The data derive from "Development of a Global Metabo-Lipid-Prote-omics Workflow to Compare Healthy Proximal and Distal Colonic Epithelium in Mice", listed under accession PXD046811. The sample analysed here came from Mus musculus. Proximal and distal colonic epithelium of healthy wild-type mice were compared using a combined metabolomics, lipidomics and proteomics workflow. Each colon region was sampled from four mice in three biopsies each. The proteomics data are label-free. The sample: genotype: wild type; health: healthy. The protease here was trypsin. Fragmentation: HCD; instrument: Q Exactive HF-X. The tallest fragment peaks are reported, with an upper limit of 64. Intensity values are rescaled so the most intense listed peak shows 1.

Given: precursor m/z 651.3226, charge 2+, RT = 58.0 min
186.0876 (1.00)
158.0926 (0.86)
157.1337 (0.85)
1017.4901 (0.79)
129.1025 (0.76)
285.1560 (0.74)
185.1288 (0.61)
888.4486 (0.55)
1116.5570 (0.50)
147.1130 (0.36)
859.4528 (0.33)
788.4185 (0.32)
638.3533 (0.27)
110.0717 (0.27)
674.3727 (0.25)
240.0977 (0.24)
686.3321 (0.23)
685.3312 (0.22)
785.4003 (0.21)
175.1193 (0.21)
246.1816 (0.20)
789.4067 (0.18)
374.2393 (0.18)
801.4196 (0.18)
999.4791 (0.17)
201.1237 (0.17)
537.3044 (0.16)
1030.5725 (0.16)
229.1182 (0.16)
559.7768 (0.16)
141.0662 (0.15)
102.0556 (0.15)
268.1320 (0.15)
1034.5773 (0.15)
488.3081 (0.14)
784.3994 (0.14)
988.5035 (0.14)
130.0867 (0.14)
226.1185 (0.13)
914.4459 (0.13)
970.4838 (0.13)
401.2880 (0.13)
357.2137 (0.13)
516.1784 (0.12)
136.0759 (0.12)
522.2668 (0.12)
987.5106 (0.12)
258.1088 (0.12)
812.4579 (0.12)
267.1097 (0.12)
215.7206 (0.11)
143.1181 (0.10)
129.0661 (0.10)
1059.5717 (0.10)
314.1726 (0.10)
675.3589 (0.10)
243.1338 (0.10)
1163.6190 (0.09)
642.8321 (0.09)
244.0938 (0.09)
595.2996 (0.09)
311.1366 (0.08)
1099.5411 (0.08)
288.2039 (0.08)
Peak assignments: 147.1130 (y1) | 374.2393 (y3) | 537.3044 (y4) | 638.3533 (y5) | 801.4196 (y6) | 888.4486 (y7) | 1017.4901 (y8) | 1116.5570 (y9) | 186.0876 (b2) | 285.1560 (b3) | 129.1025 (y1-H2O) | 130.0867 (y1-NH3) | 357.2137 (y3-NH3) | 999.4791 (y8-H2O) | 1099.5411 (y9-NH3) | 268.1320 (b3-NH3) | 158.0926 (a2) | 201.1237 (int(VE-CO)) | 229.1182 (int(VE)) | 102.0556 (imm. E) | 136.0759 (imm. Y)
Leading candidate: NAVESYTYNIK
Confidence in the match: confident
Competing matches: -
Error: +0.5 ppm
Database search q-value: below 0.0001
Observed mass: 1300.631 Da
Probable co-eluting peptide: ALEQANGELEVK/2 at m/z 650.84, with 185.1288 (b2) | 246.1816 (y2) | 314.1726 (b3) | 488.3081 (y4) | 674.3727 (y6) | 788.4185 (y7) | 859.4528 (y8) | 987.5106 (y9)